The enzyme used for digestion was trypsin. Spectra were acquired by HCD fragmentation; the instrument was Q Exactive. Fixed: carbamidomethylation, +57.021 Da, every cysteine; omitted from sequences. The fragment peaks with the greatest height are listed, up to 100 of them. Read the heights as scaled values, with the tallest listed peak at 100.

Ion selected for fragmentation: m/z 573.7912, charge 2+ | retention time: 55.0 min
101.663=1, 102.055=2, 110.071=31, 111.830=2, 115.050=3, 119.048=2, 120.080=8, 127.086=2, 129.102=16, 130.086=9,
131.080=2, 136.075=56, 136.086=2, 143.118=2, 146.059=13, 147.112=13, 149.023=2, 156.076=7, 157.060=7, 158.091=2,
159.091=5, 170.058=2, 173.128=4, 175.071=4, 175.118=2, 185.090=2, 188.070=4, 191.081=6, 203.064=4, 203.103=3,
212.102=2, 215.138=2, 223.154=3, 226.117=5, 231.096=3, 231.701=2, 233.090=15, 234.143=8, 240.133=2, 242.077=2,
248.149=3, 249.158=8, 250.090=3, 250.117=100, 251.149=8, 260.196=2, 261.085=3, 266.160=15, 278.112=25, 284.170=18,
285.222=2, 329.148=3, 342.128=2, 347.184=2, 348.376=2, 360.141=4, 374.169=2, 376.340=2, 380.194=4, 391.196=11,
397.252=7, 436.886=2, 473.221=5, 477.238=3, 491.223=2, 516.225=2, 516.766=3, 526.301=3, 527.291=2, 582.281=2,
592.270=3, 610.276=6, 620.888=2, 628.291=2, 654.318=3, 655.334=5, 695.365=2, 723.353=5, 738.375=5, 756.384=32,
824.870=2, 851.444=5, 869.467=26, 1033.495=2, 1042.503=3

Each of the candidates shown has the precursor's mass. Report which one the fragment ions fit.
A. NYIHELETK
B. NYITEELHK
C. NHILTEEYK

The answer is B.

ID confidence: very strong
Fragment assignments: Imm-E 102.055 | Imm-H 110.071 | y1-H2O 129.102 | y1-NH3 130.086 | Imm-Y 136.075 | y1 147.112 | internal TE-CO 203.103 | internal IT 215.138 | internal LH-CO 223.154 | internal TE 231.096 | a2 250.117 | internal LH 251.149 | b2-NH3 261.085 | y2-H2O 266.160 | b2 278.112 | y2 284.170 | internal TEE-H2O 342.128 | internal TEE 360.141 | b3-NH3 374.169 | internal ELH 380.194 | b3 391.196 | y3 397.252 | internal ITEE 473.221 | y8++ 516.766 | y4 526.301 | y5 655.334 | y6-H2O 738.375 | y6 756.384 | y7 869.467